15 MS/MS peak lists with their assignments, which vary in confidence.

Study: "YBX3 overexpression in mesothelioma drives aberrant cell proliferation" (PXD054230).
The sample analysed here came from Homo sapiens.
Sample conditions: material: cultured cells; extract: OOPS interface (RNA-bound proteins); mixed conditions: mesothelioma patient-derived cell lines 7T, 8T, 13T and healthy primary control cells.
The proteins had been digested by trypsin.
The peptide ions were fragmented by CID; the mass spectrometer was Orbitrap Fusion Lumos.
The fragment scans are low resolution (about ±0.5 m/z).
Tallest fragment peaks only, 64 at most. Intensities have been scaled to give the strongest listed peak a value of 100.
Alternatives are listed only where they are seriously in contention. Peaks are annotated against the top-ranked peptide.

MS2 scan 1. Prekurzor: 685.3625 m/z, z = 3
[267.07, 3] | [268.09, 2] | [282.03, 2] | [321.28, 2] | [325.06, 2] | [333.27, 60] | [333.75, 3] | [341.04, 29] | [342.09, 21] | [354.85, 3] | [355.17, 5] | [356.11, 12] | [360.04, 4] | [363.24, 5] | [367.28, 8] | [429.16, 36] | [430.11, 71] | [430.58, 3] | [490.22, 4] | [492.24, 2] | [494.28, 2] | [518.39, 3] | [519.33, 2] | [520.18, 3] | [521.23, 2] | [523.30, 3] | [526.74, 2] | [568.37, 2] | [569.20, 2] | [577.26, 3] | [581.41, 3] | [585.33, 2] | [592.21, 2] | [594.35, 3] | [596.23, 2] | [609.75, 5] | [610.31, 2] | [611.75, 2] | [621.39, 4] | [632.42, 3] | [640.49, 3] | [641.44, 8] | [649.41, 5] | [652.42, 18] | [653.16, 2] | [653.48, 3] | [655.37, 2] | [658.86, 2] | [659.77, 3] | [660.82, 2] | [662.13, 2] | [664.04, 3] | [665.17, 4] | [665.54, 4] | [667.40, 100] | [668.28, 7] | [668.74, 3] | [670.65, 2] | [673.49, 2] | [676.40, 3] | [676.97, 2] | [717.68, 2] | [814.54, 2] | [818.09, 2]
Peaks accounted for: -
Top candidate: no reliable match

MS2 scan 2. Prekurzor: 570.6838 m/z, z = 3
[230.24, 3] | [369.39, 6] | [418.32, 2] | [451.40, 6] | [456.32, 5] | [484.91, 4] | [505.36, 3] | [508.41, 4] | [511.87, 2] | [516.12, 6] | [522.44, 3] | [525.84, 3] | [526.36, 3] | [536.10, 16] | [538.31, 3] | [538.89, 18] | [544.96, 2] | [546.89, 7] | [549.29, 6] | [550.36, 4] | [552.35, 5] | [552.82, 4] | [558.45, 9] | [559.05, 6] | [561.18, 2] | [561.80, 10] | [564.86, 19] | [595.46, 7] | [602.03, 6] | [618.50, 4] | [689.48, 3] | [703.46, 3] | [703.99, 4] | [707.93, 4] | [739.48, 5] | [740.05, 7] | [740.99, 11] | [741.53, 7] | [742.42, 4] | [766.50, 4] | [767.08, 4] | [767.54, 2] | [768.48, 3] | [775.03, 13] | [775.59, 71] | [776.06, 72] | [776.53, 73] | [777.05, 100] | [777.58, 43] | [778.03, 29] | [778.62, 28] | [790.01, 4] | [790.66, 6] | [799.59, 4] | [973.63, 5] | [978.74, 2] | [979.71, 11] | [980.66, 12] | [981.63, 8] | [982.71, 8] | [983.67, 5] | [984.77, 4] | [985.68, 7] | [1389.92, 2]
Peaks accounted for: 369.39: b1^2+; 451.40: y1; 456.32: b3^2+; 484.91: b4^2+; 508.41: y2; 558.45: b5^2+; 564.86: precursor-H2O^3+; 595.46: y3; 602.03: b6^2+; 799.59: y5; 973.63: y7
Top candidate: (tmtpro)-K(tmtpro)SSGFSGK(tmtpro)
Match probability: 0.80

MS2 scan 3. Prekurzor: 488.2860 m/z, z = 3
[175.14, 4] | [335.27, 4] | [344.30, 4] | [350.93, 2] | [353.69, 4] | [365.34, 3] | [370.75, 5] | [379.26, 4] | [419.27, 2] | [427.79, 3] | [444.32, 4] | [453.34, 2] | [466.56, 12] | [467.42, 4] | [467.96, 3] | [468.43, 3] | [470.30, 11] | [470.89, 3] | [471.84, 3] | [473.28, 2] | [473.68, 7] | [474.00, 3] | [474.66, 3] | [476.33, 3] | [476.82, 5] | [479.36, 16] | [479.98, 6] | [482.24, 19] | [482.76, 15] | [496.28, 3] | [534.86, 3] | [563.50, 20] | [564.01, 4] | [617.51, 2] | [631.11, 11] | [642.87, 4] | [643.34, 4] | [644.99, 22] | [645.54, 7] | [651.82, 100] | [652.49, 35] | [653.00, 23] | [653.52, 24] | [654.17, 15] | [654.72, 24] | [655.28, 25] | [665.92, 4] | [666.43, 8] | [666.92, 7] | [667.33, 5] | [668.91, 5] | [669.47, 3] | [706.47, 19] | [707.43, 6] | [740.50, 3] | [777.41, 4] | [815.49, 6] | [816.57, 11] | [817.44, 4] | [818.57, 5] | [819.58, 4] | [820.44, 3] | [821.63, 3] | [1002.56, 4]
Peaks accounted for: -
Top candidate: no confident match

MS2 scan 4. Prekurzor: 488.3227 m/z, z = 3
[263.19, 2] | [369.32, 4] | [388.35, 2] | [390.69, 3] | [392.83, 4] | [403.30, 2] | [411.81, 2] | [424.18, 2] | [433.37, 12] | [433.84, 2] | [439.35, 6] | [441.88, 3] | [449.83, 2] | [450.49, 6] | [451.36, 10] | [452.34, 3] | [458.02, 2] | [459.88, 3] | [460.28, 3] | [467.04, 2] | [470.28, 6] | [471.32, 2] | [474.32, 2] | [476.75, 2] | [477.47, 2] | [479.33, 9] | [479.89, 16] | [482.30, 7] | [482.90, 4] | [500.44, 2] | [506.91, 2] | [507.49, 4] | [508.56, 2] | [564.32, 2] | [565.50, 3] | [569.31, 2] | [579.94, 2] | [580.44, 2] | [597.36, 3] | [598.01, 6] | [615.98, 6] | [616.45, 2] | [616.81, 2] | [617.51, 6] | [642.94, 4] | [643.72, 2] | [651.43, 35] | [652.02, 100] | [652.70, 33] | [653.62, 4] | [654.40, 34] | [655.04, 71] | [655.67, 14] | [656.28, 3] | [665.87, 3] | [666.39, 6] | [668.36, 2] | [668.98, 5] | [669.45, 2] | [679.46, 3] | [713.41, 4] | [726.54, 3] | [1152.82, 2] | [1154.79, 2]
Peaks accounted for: -
Top candidate: not identified

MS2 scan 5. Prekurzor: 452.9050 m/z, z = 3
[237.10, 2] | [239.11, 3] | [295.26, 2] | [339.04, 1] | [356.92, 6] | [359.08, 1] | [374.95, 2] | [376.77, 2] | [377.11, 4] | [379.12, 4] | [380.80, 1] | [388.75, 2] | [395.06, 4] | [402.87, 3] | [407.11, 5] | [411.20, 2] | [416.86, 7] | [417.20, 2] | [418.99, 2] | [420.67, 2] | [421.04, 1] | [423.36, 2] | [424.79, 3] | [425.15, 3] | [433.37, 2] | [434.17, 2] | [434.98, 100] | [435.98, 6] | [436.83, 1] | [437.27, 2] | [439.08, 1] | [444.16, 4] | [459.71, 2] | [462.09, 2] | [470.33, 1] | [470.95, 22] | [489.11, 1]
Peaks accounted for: -
Top candidate: unidentified

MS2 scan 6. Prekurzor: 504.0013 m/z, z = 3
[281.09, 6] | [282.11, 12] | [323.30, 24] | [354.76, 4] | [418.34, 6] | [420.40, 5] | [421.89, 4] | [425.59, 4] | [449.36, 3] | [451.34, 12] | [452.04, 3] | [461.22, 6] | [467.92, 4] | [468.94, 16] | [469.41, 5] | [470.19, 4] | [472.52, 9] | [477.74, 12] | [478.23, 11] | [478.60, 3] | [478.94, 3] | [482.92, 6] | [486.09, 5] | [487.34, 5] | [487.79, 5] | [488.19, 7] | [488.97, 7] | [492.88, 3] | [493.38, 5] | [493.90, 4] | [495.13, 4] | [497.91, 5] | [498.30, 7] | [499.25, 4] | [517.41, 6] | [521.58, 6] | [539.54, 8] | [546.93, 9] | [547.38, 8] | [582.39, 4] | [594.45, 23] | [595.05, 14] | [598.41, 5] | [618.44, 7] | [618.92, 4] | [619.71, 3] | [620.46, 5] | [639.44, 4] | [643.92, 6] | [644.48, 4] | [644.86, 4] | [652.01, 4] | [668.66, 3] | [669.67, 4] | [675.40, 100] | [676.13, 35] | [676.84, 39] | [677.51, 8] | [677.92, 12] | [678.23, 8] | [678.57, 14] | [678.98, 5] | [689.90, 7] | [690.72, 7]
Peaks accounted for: -
Top candidate: not identified

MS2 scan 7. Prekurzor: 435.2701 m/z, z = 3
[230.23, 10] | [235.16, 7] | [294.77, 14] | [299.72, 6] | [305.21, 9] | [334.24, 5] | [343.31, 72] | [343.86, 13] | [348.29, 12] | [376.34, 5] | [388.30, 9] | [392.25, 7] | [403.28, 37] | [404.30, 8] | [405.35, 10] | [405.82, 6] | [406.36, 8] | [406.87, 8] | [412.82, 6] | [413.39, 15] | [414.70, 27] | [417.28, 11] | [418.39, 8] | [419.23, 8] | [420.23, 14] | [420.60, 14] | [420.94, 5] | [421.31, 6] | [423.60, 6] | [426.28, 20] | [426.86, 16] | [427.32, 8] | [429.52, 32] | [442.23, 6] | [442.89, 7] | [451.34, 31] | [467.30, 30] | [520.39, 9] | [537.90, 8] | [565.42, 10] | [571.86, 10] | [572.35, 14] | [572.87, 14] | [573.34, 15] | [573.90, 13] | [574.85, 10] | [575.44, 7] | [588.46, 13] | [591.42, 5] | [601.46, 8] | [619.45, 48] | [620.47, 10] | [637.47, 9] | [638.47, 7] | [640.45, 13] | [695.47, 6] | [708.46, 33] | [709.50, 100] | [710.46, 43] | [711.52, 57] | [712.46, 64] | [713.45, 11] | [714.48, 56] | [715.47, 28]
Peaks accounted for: 294.77: y2^2+; 343.31: y3^2+; 348.29: a1; 376.34: b1; 405.35: a2; 429.52: precursor-H2O^3+; 451.34: y1; 520.39: b3; 588.46: y2; 619.45: b4; 620.47: b4 13C
Top candidate: (tmtpro)-AGSVPHK(tmtpro)
Match probability: 0.55

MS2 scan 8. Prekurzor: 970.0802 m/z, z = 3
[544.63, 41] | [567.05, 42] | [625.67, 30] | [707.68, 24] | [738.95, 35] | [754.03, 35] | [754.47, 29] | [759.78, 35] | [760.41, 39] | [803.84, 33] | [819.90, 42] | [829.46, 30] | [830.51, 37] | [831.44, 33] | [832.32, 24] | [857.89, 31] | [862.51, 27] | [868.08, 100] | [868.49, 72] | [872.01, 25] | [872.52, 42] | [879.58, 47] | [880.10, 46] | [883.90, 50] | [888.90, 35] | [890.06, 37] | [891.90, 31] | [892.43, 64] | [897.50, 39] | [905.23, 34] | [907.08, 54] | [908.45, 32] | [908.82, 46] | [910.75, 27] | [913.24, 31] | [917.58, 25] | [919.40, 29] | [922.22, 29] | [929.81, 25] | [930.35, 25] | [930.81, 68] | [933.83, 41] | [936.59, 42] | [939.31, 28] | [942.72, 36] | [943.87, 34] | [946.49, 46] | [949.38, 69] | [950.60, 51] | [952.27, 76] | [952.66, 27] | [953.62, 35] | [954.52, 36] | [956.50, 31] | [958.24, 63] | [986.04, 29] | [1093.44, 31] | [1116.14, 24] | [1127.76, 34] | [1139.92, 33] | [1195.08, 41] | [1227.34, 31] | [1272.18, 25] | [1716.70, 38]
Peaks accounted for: -
Top candidate: no reliable match

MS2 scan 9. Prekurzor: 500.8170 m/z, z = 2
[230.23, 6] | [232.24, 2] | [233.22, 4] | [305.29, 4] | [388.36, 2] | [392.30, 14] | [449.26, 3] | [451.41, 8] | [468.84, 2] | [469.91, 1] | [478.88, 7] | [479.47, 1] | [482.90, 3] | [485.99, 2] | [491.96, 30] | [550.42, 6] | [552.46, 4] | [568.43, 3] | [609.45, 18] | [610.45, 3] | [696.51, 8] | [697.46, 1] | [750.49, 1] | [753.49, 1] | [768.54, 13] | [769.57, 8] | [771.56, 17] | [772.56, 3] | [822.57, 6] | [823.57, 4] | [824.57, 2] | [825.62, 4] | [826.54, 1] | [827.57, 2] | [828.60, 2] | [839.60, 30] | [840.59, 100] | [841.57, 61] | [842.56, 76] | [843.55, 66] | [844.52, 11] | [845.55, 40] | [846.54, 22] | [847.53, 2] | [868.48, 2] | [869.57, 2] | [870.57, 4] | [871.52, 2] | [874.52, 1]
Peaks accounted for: -
Top candidate: none found

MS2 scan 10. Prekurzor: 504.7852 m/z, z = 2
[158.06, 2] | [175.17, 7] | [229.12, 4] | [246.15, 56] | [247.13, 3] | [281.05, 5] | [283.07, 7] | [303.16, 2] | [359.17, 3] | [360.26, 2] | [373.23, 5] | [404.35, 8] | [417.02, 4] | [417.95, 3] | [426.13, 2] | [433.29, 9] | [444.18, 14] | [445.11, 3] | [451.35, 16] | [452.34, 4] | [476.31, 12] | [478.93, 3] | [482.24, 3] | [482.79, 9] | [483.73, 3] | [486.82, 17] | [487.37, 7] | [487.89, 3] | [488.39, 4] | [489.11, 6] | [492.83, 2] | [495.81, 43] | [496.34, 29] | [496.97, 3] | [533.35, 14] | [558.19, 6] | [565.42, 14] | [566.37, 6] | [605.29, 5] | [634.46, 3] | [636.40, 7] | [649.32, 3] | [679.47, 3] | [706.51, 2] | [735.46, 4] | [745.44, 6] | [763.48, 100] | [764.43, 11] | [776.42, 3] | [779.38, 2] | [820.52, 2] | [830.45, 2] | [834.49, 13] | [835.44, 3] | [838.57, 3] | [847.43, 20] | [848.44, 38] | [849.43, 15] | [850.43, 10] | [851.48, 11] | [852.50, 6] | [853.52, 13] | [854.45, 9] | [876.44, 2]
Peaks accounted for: -
Top candidate: unknown

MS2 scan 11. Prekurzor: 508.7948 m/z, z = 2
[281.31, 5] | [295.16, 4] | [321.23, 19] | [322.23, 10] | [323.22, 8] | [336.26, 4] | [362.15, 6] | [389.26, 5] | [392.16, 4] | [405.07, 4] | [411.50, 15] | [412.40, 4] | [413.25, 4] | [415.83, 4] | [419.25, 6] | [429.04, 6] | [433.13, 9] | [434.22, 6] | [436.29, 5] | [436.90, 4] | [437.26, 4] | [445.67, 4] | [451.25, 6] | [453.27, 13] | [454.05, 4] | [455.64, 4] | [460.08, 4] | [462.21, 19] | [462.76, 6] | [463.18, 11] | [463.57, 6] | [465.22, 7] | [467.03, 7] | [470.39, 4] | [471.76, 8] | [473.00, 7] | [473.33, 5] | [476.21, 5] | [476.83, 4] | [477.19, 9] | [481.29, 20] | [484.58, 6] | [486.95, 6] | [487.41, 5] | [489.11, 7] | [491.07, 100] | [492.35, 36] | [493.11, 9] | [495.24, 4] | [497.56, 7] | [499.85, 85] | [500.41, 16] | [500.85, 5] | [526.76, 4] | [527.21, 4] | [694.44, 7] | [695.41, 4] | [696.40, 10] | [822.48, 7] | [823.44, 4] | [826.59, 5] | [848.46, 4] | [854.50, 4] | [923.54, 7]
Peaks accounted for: -
Top candidate: no confident match

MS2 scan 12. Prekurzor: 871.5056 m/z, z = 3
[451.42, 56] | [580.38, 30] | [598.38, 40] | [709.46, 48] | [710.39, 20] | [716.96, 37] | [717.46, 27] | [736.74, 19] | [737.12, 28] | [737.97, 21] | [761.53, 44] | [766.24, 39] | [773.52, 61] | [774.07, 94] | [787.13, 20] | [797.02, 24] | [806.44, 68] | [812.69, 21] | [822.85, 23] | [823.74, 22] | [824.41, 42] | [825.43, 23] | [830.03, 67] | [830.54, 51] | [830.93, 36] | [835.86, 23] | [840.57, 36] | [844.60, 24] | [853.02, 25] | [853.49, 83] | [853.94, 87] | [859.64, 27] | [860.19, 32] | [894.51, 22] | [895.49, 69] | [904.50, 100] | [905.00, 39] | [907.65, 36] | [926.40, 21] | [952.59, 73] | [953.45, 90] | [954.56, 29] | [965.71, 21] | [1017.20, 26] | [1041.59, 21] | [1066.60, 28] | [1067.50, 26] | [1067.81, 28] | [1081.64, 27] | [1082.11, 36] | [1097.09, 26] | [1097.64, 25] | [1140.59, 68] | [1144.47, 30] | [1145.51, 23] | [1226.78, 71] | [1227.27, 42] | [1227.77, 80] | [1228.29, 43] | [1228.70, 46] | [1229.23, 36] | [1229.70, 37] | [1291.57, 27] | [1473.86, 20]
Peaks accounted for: 451.42: y1; 580.38: y2; 709.46: y3; 710.39: y3 13C; 716.96: b7^2+; 773.52: b8^2+; 824.41: y4; 825.43: y4 13C; 830.03: b9^2+; 894.51: b10^2+; 953.45: y5; 954.56: y5 13C; 965.71: b3; 1066.60: y6; 1097.09: y13^2+
Top candidate: (tmtpro)-DIK(tmtpro)PQLELIEDEEK(tmtpro) via the M+1 peak
Match probability: 0.90
Residues the ladder does not order: I2-K3, P4-E7

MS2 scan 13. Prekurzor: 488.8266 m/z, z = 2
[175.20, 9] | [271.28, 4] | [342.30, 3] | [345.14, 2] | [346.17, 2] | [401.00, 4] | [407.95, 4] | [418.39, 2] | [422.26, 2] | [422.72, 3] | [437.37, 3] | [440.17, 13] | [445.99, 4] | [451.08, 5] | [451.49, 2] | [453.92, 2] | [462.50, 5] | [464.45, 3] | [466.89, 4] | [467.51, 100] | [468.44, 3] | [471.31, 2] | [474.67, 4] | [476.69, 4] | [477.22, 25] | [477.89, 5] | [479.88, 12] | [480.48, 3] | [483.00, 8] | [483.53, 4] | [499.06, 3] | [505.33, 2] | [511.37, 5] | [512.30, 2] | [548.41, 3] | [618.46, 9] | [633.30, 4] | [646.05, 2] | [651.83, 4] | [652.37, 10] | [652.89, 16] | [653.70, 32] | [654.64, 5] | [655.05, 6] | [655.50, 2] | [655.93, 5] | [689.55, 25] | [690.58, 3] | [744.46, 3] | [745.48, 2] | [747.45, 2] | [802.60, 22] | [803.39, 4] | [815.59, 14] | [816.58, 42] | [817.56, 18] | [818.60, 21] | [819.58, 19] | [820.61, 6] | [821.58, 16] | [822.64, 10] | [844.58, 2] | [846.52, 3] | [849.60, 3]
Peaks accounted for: -
Top candidate: no confident match

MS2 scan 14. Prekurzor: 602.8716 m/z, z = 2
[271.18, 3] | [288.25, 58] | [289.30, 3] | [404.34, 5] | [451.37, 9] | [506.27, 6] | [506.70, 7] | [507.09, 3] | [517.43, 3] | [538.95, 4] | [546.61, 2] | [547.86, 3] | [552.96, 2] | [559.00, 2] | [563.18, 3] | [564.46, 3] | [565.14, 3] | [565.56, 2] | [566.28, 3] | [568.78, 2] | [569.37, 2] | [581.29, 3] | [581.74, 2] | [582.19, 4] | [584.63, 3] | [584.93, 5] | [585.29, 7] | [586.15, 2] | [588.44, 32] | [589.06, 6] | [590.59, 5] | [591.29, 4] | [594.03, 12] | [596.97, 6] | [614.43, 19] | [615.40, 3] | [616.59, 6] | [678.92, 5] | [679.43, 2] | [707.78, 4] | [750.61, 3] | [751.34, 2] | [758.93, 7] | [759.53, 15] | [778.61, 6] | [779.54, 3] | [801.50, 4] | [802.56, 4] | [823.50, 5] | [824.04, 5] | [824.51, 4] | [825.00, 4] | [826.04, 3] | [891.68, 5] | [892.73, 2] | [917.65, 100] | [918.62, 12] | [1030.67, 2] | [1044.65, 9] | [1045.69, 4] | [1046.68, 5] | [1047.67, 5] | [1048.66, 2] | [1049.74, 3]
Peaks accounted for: 271.18: y2-NH3; 288.25: y2; 404.34: b1; 517.43: b2; 588.44: a3; 594.03: precursor-H2O^2+; 616.59: b3; 801.50: y6; 917.65: b5; 918.62: b5 13C; 1030.67: b6
Top candidate: (tmtpro)-VLVWDLR
Match probability: 0.65

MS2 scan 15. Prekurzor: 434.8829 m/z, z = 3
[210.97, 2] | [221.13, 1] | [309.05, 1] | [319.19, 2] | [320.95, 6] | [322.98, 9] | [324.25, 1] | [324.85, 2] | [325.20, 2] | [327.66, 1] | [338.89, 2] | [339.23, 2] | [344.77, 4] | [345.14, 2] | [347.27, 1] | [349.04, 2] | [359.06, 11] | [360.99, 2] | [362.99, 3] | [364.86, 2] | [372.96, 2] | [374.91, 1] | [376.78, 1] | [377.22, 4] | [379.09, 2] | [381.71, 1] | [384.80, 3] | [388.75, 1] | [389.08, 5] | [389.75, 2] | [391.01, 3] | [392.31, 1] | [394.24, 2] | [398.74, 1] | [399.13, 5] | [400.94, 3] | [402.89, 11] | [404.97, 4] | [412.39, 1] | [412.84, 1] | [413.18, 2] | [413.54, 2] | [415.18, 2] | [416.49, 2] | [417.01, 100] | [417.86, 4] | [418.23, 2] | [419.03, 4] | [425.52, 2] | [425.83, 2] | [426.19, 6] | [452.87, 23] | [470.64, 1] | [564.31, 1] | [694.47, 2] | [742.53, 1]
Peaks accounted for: -
Top candidate: no reliable match